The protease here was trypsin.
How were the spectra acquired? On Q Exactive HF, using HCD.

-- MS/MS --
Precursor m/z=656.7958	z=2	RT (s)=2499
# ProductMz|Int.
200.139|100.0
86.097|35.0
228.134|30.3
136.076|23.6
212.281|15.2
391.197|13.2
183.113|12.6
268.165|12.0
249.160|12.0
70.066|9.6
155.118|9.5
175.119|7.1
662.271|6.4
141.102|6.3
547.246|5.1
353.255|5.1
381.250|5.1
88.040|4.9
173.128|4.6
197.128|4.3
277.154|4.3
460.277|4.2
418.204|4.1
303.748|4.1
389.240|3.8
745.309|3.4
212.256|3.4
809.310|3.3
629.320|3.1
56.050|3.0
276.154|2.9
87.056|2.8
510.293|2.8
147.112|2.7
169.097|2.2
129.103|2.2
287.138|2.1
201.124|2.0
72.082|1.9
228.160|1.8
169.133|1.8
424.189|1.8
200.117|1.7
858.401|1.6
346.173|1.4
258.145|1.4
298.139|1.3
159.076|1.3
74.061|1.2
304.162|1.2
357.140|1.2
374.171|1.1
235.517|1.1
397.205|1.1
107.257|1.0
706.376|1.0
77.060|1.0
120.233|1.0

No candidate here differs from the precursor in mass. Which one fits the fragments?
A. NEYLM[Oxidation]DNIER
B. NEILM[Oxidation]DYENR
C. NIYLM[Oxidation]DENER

Final answer: C, NIYLM[Oxidation]DENER. Matched b and y fragment ions: 2 for A, 2 for B and 8 for C.

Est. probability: 0.99
Matched peaks: 86.097 is imm L/I, 87.056 is a(1)+, 88.040 is imm D, 136.076 is imm Y, 175.119 is y(1)+, 200.139 is a(2)+, 228.134 is b(2)+, 249.160 is internal-IY-CO, 277.154 is internal-IY, 287.138 is y(2)-NH3+, 304.162 is y(2)+, 374.171 is b(3)-NH3+, 391.197 is b(3)+, 418.204 is y(3)+, 424.189 is internal-YLM[Oxidation], 547.246 is y(4)+, 662.271 is y(5)+, 745.309 is y(6)-CH4SO+, 809.310 is y(6)+